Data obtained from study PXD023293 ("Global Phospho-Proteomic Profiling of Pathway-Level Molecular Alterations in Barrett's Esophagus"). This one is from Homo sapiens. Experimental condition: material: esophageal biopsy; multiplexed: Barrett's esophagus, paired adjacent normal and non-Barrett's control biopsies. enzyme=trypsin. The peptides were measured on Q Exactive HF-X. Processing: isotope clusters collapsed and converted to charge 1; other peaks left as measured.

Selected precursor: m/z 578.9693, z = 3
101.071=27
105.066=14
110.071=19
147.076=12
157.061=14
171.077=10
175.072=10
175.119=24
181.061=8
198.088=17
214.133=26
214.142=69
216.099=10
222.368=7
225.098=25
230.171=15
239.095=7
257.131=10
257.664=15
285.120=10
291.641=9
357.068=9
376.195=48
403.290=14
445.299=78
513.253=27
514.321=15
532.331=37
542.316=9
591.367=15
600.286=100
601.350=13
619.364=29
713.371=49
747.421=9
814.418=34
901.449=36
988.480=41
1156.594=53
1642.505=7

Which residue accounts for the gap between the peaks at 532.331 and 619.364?
Spacing 87.033 -> serine (S), residue mass 87.032.

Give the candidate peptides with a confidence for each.
* SK[+229.1629]SSQSSTLSHSNR (99%)

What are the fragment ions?
y1+ 175.119
y3+ 376.195
y4+ 513.253
y4++ 257.131
y5+ 600.286
y6+ 713.371
y7+ 814.418
y8+ 901.449
y9+ 988.480
b2+ 445.299
b3+ 532.331
b4+ 619.364
b5+ 747.421
y5-H2O++ 291.641
b3-H2O+ 514.321
b3-H2O++ 257.664
b4-H2O+ 601.350
a4+ 591.367
int(SS-CO) 147.076
int(SS-H2O) 157.061
int(SS) 175.072
int(SQ-H2O) 198.088
int(SQ) 216.099
int(SH) 225.098
imm(Q) 101.071
imm(H) 110.071
whole tag 230.171

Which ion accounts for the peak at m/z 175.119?
Assignment for m/z 175.119: y1+, i.e. the last residue (R), charge 1+.